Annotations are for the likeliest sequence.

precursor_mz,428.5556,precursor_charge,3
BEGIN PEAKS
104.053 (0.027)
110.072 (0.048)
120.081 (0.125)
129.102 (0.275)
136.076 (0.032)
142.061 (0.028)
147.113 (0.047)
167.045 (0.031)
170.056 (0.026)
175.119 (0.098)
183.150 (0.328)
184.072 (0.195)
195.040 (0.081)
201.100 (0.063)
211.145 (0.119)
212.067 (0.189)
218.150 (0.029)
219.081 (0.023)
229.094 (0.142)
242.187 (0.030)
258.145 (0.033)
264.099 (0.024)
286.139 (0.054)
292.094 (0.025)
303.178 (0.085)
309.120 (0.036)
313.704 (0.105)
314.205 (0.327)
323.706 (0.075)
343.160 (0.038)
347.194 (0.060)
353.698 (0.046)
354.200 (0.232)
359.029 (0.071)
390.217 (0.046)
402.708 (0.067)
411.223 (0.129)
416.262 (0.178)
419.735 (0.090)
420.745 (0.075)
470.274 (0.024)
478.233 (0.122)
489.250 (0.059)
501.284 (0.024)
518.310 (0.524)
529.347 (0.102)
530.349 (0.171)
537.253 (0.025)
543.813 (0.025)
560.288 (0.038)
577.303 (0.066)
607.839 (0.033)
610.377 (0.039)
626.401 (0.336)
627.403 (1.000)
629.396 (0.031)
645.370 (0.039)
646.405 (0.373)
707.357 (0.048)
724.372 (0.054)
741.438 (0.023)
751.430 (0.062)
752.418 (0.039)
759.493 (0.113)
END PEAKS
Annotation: {"y1": 147.113, "y3": 347.194, "y4": 478.233, "y5": 577.303, "y6": 724.372, "b5": 489.250, "b6": 560.288, "b7": 707.357, "y1-H2O": 129.102, "y2-H2O": 258.145, "b4-NH3^2": 201.100, "immonium M": 104.053, "immonium F": 120.081}
Possible identities: {"AKAM[+15.9949]AAFVMAEK": 0.90}
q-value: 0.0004
Protein match: F420-dependent methylenetetrahydromethanopterin dehydrogenase (mtd, Q6M099)
Residues: 195-206
Protein's organism: Methanococcus maripaludis
Residues whose order the peaks leave open: A1-A5, A10-E11

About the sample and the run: Species listed for the study: Nitratidesulfovibrio vulgaris str. Hildenborough and Methanococcus maripaludis S2. Recorded for this sample: treatment: monoculture; material: whole cells; medium: CCMA medium, anaerobic, 37 °C; time: stationary phase. Digestion of the proteins employed trypsin. Setup: Orbitrap Exploris 480, HCD.